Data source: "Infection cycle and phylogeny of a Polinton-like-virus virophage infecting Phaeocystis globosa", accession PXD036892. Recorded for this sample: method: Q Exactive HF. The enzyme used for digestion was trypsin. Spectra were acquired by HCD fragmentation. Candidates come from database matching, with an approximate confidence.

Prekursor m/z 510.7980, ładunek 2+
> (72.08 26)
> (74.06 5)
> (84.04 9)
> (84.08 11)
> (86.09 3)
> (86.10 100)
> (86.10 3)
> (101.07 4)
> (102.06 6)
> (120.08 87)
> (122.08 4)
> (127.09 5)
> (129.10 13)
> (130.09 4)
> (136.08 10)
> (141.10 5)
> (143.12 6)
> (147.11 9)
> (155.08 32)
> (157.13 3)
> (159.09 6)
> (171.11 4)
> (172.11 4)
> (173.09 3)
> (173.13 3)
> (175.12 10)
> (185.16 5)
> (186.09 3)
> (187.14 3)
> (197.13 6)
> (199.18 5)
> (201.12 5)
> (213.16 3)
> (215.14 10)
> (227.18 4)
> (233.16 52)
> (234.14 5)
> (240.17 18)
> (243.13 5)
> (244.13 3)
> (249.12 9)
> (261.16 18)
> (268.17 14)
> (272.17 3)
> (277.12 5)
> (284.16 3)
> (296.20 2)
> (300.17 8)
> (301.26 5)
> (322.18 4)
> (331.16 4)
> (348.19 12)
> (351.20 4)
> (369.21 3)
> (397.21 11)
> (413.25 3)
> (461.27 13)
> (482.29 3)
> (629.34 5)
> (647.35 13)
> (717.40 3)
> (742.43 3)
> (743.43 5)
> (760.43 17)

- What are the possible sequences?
  FLLWLNSK
Assignment confidence: 99%

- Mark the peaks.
  86.10 = imm L/I, 120.08 = imm F, 233.16 = a2, 261.16 = b2, 760.43 = y6, 647.35 = y5, 461.27 = y4, 129.10 = y1-H2O, 348.19 = y3, 84.08 = imm K-NH3, 147.11 = y1, 300.17 = int LW, 159.09 = imm W, 629.34 = y5-H2O, 199.18 = int LL-CO, 234.14 = y2, 227.18 = int LL, 130.09 = y1-NH3, 331.16 = y3-NH3, 413.25 = int LLW, 272.17 = int LW-CO

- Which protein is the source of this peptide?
  Cytochrome c oxidase subunit 2 (cox2, G9FIQ7, Phaeocystis antarctica), residues 239 to 246; the same sequence is also encoded elsewhere (other genes: 1).

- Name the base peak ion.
  m/z 86.10 represents imm L/I, namely the immonium ion of leucine or isoleucine.

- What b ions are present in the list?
  b2.

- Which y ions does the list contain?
  y1, y2, y3, y4, y5 and y6.